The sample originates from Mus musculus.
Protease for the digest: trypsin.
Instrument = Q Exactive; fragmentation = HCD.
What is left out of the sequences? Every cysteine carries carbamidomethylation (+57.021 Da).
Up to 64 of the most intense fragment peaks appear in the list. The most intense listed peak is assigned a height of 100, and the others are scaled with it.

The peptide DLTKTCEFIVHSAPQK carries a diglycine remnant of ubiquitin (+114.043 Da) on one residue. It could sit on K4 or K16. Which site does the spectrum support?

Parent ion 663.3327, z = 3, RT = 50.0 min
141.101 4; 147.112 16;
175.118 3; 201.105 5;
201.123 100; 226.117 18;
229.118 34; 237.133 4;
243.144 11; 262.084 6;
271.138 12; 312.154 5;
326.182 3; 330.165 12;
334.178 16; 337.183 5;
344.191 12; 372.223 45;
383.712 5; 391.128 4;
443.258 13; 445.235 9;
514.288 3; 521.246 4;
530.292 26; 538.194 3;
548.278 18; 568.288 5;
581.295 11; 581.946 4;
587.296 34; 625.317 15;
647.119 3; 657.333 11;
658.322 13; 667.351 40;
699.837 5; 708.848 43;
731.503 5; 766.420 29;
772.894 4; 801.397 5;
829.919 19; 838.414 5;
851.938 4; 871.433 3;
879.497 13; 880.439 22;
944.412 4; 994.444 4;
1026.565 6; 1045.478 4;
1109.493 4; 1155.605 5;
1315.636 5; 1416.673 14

Compatible with y3 at 372.223, y6 at 667.351 and y12^2 at 708.848: K4. Not compatible: K16. The answer is K4, corresponding to DLTK[GG]TCEFIVHSAPQK.

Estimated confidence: 99%
Peak annotations: 201.123 -> a2 | 372.223 -> y3 | 708.848 -> y12^2 | 667.351 -> y6 | 229.118 -> b2 | 587.296 -> y14^3 | 766.420 -> y7 | 530.292 -> y5 | 880.439 -> y14^2 | 829.919 -> y13^2 | 226.117 -> internal PQ | 147.112 -> y1 | 334.178 -> y6^2 | 1416.673 -> y12 | 879.497 -> y8 | 443.258 -> y4 | 658.322 -> y11^2 | 344.191 -> internal TK[GG] | 330.165 -> b3 | 657.333 -> parent-H2O^3 | 445.235 -> internal TK[GG]T | 262.084 -> internal TC | 1026.565 -> y9 | 383.712 -> y7^2 | 1155.605 -> y10 | 1315.636 -> y11 | 312.154 -> b3-H2O | 337.183 -> b5^2 | 699.837 -> y12-H2O^2 | 391.128 -> internal TCE | 944.412 -> b7-H2O | 1109.493 -> b8 | 237.133 -> internal VH | 326.182 -> internal TK[GG]-H2O | 871.433 -> y14-H2O^2 | 538.194 -> internal TCEF